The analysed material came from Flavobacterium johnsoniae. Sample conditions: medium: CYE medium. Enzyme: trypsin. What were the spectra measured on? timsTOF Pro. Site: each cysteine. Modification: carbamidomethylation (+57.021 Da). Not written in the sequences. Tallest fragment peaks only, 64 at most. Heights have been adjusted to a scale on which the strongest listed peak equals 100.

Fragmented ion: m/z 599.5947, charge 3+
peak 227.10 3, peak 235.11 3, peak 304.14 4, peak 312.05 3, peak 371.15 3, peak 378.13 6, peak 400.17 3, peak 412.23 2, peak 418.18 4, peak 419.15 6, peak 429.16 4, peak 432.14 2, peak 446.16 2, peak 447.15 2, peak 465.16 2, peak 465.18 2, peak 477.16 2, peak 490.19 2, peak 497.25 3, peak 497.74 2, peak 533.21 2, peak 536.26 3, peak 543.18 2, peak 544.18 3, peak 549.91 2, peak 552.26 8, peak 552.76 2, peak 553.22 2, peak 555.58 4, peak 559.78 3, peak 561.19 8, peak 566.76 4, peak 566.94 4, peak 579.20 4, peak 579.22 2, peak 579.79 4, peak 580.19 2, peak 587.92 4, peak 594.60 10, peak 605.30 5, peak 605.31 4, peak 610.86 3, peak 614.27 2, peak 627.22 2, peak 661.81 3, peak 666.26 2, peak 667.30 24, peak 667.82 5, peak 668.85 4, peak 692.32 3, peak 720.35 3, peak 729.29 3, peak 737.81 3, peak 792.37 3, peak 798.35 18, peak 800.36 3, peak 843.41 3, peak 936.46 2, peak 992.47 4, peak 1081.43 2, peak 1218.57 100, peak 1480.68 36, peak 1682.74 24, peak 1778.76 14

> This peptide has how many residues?
Length: 17 residues.

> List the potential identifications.
GGSDFDPEGKSDGEIMR
Confidence in the match: confident

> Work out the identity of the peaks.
[(605.31, "y5+"), (720.35, "y6+"), (992.47, "y9+"), (1218.57, "y11+"), (667.30, "y12++"), (1480.68, "y13+"), (798.35, "y14++"), (1682.74, "y15+"), (579.20, "b6+"), (552.26, "y10-H2O++"), (552.76, "y10-NH3++"), (446.16, "b5-H2O+"), (561.19, "b6-H2O+"), (737.81, "b15-NH3++"), (227.10, "internal PE"), (378.13, "internal DFD"), (465.16, "internal SDFD"), (614.27, "internal PEGKSD")]

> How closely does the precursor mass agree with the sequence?
That is an error of -3.3 ppm, since the calculated m/z is 599.5967.

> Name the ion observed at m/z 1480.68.
m/z 1480.68 is due to y13+, that is, the last 13 residues (FDPEGKSDGEIMR), charge 1+.